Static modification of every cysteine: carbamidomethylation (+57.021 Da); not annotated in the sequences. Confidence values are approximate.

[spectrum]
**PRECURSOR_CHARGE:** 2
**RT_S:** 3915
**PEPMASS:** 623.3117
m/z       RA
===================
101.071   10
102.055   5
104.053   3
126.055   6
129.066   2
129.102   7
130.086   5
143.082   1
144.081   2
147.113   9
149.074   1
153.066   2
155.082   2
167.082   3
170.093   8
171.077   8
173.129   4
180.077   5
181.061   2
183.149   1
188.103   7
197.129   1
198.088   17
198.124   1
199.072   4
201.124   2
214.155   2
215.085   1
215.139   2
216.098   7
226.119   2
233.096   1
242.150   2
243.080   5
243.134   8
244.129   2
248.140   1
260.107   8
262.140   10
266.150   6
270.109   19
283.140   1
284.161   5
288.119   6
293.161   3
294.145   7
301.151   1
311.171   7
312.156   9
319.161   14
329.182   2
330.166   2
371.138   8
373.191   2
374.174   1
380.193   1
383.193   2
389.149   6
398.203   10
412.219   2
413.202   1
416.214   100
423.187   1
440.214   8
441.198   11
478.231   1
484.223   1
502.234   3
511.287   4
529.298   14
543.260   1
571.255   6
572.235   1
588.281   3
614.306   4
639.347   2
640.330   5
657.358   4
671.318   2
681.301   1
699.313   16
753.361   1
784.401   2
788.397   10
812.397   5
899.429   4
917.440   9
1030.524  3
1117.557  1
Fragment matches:
m/z 147.113: y1 +K
m/z 262.140: y2 +D
m/z 319.161: y3 +G
m/z 416.214: y4 +P
m/z 529.298: y5 +L
m/z 657.358: y6 +Q
m/z 788.397: y7 +M
m/z 917.440: y8 +E
m/z 1030.524: y9 +I
m/z 1117.557: y10 +S
m/z 216.098: b2 +QS
m/z 329.182: b3 +I
m/z 129.102: y1-H2O
m/z 130.086: y1-NH3
m/z 244.129: y2-H2O
m/z 301.151: y3-H2O
m/z 398.203: y4-H2O
m/z 511.287: y5-H2O
m/z 639.347: y6-H2O
m/z 640.330: y6-NH3
m/z 899.429: y8-H2O
m/z 198.088: b2-H2O
m/z 199.072: b2-NH3
m/z 311.171: b3-H2O
m/z 312.156: b3-NH3
m/z 440.214: b4-H2O
m/z 441.198: b4-NH3
m/z 571.255: b5-H2O
m/z 572.235: b5-NH3
m/z 699.313: b6-H2O
m/z 812.397: b7-H2O
m/z 101.071: a1
m/z 188.103: a2
m/z 614.306: p-H2O++
m/z 155.082: int(PG)
m/z 173.129: int(SI-CO)
m/z 201.124: int(SI)
m/z 214.155: int(QL-CO)
m/z 215.139: int(IE-CO)
m/z 242.150: int(QL)
m/z 243.134: int(IE)
m/z 260.107: int(MQ)
m/z 270.109: int(PGD)
m/z 330.166: int(SIE)
m/z 371.138: int(EMQ-H2O)
m/z 373.191: int(MQL)
m/z 374.174: int(IEM)
m/z 383.193: int(LPGD)
m/z 389.149: int(EMQ)
m/z 502.234: int(IEMQ)
m/z 102.055: immonium E
m/z 104.053: immonium M
Shortlist:
#1 QSIEMQLPGDK | very high, 99%
Modified residues: none
Monoisotopic mass: 1244.6071 Da
Explained intensity: 80%
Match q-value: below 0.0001
Protein: Sucrase-isomaltase, intestinal (Mgam, A0A571BF69)
Location: 774-784
Organism: Mus musculus

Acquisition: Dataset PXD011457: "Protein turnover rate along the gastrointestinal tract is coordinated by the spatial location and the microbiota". Sampled organism(s): Mus musculus. The peptides result from digestion with trypsin. The data were collected using HCD fragmentation.